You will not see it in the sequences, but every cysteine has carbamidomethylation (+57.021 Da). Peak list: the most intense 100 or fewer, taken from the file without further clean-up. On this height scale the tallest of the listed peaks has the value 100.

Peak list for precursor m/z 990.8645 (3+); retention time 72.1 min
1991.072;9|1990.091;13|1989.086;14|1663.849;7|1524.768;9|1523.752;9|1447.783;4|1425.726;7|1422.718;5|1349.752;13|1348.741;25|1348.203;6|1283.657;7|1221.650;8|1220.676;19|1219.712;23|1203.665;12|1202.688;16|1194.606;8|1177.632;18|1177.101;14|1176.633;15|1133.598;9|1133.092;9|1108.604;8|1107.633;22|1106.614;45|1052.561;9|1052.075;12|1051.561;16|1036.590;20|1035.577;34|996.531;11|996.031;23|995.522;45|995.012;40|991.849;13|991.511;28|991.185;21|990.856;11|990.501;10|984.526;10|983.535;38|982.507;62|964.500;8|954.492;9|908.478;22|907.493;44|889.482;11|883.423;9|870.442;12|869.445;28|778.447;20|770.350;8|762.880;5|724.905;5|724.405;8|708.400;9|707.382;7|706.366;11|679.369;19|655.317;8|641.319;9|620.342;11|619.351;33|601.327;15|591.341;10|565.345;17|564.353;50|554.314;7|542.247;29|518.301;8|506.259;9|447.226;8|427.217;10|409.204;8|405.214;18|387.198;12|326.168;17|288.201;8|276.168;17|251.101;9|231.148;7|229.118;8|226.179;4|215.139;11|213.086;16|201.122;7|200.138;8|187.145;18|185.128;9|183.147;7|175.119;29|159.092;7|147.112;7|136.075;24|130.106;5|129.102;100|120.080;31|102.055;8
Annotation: 102.055 imm(E) | 120.080 imm(F) | 136.075 imm(Y) | 175.119 y1 | 185.128 internal LA | 187.145 internal TL-CO | 200.138 internal AK | 201.122 internal LS | 213.086 internal PD | 215.139 internal TL | 229.118 internal DL | 251.101 internal SY | 276.168 b2 | 288.201 y2 | 326.168 internal LPD | 387.198 b3-H2O | 405.214 b3 | 427.217 internal PDLT | 506.259 b4 | 518.301 y8++ | 542.247 internal PDLTD | 564.353 y4 | 601.327 b5-H2O | 619.351 b5 | 679.369 y5 | 706.366 b6 | 724.405 y12++ | 724.905 y12++ iso1 | 778.447 y6 | 869.445 b7 | 870.442 b7 iso1 | 889.482 y7-H2O | 907.493 y7 | 964.500 b8-H2O | 982.507 b8 | 990.856 parent+++ | 991.185 parent+++ iso1 | 991.511 parent+++ iso2 | 991.849 parent+++ iso3 | 995.012 y17++ | 995.522 y17++ iso1 | 996.031 y17++ iso2 | 996.531 y17++ iso3 | 1035.577 y8 | 1051.561 y18++ | 1106.614 y9 | 1133.092 y19++ | 1133.598 y19++ iso1 | 1176.633 y20++ | 1194.606 b10 | 1202.688 y10-NH3 | 1219.712 y10 | 1283.657 y22++ | 1348.203 y23++ | 1348.741 y11 | 1349.752 y11 iso1 | 1447.783 y12 | 1523.752 b13 | 1524.768 b13 iso1 | 1989.086 y17 | 1990.091 y17 iso1
Possible peptides:
1. KFETLSYLPDLTDVELAKEVDYLLR - very strong, 99%
Error: +2.7 ppm | Bond coverage: 19 of 24 | Order taken from the database: K1-F2, P9-D10, L11-D13, Y22-L23

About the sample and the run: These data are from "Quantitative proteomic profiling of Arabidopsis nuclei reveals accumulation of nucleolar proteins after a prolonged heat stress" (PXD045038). This one is from Arabidopsis thaliana. Percoll-gradient nuclei isolation from seedlings; nuclear proteins stacked in SDS-PAGE gel, in-gel trypsin digestion; nanoAcquity nanoLC coupled to Q Exactive Plus, data-dependent acquisition, label-free XIC quantification (Proline). Conditions of this sample: strain: Col-0; material: seedling nuclei; time: 15-day-old seedlings; medium: MS medium with 1% sucrose; extract: nuclear protein extract. Proteins were cut into peptides with trypsin. What were the spectra measured on? Q Exactive Plus.